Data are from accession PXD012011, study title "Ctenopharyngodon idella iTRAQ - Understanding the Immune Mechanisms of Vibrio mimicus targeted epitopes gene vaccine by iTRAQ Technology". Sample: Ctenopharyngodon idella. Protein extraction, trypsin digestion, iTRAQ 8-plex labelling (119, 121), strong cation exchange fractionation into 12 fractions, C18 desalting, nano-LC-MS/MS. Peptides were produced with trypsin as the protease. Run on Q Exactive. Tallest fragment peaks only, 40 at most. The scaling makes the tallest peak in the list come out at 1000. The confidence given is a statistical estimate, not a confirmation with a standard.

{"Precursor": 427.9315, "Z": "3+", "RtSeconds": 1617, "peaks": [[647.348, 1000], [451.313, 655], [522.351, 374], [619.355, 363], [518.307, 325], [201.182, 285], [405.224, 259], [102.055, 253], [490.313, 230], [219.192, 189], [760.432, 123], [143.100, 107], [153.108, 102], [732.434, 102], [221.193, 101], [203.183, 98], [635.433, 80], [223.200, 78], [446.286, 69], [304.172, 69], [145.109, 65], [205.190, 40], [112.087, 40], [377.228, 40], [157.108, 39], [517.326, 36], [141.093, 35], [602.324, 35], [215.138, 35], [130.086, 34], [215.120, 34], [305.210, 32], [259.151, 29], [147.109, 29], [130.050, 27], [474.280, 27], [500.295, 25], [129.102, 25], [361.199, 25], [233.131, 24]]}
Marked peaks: y1 +K(itraq8) at 451.313 | y2 +A at 522.351 | y3 +L at 635.433 | b2 +RF at 304.172 | b3 +T at 405.224 | b4 +I at 518.307 | b5 +E at 647.348 | b6 +L at 760.432 | b4-H2O at 500.295 | a3 at 377.228 | a4 at 490.313 | a5 at 619.355 | a6 at 732.434 | internal-TI at 215.138 | imm. E at 102.055 | imm. R-NH3 at 112.087 | cleaved tag at 305.210
Match: RFTIELAK(itraq8)
Chance of being right: 0.99
PTMs: an iTRAQ 8-plex tag on K8 | Monoisotopic mass: 1280.7759 Da | Error: -2.5 ppm | Intensity explained: 72% | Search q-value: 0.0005